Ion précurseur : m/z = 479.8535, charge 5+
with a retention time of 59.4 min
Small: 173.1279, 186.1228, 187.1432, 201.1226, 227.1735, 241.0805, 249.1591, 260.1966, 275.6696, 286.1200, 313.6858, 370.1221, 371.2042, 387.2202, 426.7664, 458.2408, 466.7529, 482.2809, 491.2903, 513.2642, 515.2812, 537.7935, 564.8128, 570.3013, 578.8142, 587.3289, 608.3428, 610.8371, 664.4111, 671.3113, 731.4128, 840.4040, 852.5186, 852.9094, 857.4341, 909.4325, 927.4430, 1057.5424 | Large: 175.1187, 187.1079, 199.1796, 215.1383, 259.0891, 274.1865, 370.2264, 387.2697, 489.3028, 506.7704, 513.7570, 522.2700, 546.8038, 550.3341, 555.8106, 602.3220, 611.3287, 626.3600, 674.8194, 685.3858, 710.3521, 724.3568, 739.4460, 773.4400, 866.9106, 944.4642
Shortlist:
#1 LSYTGRDDRHFVPMGLYIVR (confidence 90%)
Modifications: none | Chemical formula: C108H167N31O29S | Theoretical neutral mass: 2394.2267 Da | Error: +1.9 ppm | Explained intensity: 31% | Cleavages seen: 8 of 19 | Source protein: Cap-specific mRNA (nucleoside-2'-O-)-methyltransferase 1 (CMTR1, Q8N1G2) | Location: 733-752 | Protein's organism: Homo sapiens | Stretches of unproven order: L1-S2, Y3-F11, P13-G15
What each peak is: 175.12 = y1, 274.19 = y2, 387.27 = y3, 550.33 = y4, 275.67 = y4²⁺, 201.12 = b2, 674.82 = b11²⁺, 724.36 = b12²⁺, 866.91 = b15²⁺, 173.13 = a2, 286.12 = PMG internal, 489.30 = LYIV internal

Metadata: Species sampled: Homo sapiens. Experimental condition: strain: HEK293; material: cell lysate; extract: GFP-Trap affinity pull-down. The proteins underwent trypsin digestion. Spectra were acquired by HCD fragmentation; the instrument was Q Exactive HF-X.